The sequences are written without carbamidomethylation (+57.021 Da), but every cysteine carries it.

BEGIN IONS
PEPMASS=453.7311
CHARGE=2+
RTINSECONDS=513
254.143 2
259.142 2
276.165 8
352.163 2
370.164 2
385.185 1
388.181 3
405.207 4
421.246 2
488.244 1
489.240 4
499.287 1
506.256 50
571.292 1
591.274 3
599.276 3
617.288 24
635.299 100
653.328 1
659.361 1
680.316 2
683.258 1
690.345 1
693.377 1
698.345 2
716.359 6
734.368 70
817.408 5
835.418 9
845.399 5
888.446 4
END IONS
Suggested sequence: ATVETETR
Estimated probability: 99%
Other candidates: nothing close
Theoretical neutral mass: 905.4454 Da
Cleavages seen: 6 of 7
Neutral mass: 905.448 Da
Stretches of unproven order: T7-R8
Annotated peaks: y2 = 276.165, y3 = 405.207, y4 = 506.256, y5 = 635.299, y6 = 734.368, y7 = 835.418, y2-NH3 = 259.142, y3-NH3 = 388.181, y4-H2O = 488.244, y5-H2O = 617.288, y6-H2O = 716.359, y7-H2O = 817.408

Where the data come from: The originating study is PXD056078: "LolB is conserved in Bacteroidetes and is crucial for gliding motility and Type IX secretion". The sample material stems from Flavobacterium johnsoniae. Protease: trypsin. The spectra were recorded on timsTOF Pro.